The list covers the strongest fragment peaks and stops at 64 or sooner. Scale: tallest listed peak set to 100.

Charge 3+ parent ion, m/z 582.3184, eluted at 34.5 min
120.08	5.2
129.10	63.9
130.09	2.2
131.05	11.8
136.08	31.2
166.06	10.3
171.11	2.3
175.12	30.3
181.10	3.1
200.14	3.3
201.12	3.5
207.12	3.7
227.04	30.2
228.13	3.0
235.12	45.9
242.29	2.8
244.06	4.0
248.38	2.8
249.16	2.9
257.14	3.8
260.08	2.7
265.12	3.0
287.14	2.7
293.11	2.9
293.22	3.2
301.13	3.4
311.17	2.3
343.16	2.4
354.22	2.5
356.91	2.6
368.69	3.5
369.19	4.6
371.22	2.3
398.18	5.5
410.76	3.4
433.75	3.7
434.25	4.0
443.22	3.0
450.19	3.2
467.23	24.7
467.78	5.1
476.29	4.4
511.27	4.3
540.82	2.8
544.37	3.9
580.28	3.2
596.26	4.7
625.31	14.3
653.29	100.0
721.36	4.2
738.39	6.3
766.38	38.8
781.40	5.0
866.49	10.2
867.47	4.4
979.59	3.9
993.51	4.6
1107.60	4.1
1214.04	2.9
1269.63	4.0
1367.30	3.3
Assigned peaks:
  175.12 y1
  467.23 y3
  596.26 y4
  653.29 y5
  766.38 y6
  993.51 y8
  1269.63 y10
  476.29 b4
  866.49 b7
  433.75 b7++
  979.59 b8
  287.14 y2-NH3
  450.19 y3-NH3
  311.17 b5-H2O++
  171.11 int(LG)
  200.14 int(LN-CO)
  207.12 int(PH-CO)
  228.13 int(LN)
  235.12 int(PH)
  265.12 int(EY-CO)
  293.11 int(EY)
  301.13 int(HY)
  398.18 int(PHY)
  511.27 int(PHYL)
  625.31 int(PHYLN)
  136.08 imm(Y)
  434.25 b7++ iso1
Match: LKPHYLNILGEYER
Confidence: secure
Modifications: none | Formula: C81H125N21O22 | Calculated monoisotopic mass: 1743.9308 Da | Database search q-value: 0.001 | From protein: non-specific serine/threonine protein kinase (PF3D7_1108400, Q8IIR9) | Residues: 269-282 | Taxon: Plasmodium falciparum | Neutral mass: 1743.933 Da | Order not fixed by the main ion series: L1-H4, Y5-L6, Y12-E13

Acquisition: Biological source: Plasmodium falciparum 3D7. Proteins were subjected to digestion with trypsin. MS used: Q Exactive HF.